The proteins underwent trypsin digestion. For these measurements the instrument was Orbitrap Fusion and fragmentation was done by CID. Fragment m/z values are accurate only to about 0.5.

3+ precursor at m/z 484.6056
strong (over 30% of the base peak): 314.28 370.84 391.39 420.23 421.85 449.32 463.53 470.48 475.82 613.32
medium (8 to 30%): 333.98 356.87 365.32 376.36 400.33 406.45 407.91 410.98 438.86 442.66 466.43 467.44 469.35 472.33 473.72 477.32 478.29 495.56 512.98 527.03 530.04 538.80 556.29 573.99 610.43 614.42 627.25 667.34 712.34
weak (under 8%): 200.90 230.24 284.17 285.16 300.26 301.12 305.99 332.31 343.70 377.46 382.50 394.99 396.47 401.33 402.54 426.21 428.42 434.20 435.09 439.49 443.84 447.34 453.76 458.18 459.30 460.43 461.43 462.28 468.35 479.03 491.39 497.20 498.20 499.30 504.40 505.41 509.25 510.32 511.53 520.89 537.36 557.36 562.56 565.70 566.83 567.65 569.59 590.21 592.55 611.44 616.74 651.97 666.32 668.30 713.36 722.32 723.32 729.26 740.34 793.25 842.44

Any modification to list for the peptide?
The answer is yes: a TMT 6/10/11-plex tag on the N-terminus.

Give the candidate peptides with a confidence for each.
(tmt)-MHELVGGVPQR (0.95)

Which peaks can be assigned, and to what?
314.28 b(3)^2, 356.87 y(7)^2, 370.84 b(4)^2, 400.33 y(3), 401.33 y(3) iso1, 420.23 b(5)^2, 477.32 b(7)^2, 498.20 b(2), 527.03 b(8)^2, 556.29 y(5), 557.36 y(5) iso1, 613.32 y(6), 614.42 y(6) iso1, 627.25 b(3), 712.34 y(7), 713.36 y(7) iso1, 740.34 b(4)

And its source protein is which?
Protein FAM151A (FAM151A, Q8WW52), residues 231 to 241.